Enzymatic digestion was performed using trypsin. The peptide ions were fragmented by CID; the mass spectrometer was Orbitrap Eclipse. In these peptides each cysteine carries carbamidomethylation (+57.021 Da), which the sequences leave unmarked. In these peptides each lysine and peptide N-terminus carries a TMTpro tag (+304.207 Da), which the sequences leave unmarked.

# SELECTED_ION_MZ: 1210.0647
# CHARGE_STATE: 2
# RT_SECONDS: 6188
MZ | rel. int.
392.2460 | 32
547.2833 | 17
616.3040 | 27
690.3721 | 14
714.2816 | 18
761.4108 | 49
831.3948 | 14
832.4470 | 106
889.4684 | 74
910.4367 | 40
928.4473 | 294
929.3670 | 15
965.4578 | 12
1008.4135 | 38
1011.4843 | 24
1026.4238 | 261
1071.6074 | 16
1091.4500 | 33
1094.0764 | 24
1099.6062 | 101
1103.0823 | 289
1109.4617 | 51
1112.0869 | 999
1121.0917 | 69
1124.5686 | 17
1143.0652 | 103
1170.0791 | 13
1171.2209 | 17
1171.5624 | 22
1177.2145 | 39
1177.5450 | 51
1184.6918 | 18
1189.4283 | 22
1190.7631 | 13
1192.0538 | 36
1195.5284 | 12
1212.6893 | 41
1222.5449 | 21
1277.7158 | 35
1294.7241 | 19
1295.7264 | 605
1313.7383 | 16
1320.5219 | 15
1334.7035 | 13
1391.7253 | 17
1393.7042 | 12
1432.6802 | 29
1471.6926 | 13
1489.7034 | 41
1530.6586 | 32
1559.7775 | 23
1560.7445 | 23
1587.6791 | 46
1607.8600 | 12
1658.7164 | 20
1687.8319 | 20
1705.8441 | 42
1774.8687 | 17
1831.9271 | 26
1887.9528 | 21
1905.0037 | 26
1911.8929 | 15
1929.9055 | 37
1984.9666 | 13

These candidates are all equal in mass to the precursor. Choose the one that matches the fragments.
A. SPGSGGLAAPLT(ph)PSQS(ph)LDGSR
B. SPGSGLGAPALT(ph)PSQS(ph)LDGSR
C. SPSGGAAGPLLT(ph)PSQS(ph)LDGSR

Which one? C, SPSGGAAGPLLT(ph)PSQS(ph)LDGSR. For the b and y ions, the match counts are 11 for A, 11 for B and 17 for C.

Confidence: 0.95
Peak assignments:
b12-H3PO4 1295.7264
y9-H3PO4 928.4473
y9 1026.4238
b7 832.4470
b10 1099.6062
b8 889.4684
y10-H3PO4 1109.4617
b6 761.4108
y14 1587.6791
b15 1705.8441
b11 1212.6893
y14-H3PO4 1489.7034
y9-H2O 1008.4135
y20-H3PO4 1929.9055
y13 1530.6586
b1 392.2460
y13-H3PO4 1432.6802
y6-H3PO4 616.3040
b14-H2O 1559.7775
y15-H3PO4 1560.7445
y10-H2O 1189.4283
b17-H3PO4 1887.9528
y11-H3PO4 1222.5449
y15 1658.7164
b15-H2O 1687.8319
y6 714.2816
a11 1184.6918
y5 547.2833
b16-H3PO4 1774.8687
a10 1071.6074
y8 929.3670
y11 1320.5219
y8-H3PO4 831.3948
b5 690.3721
y20-H3PO4(2+) 965.4578
b15-H3PO4 1607.8600
b12 1393.7042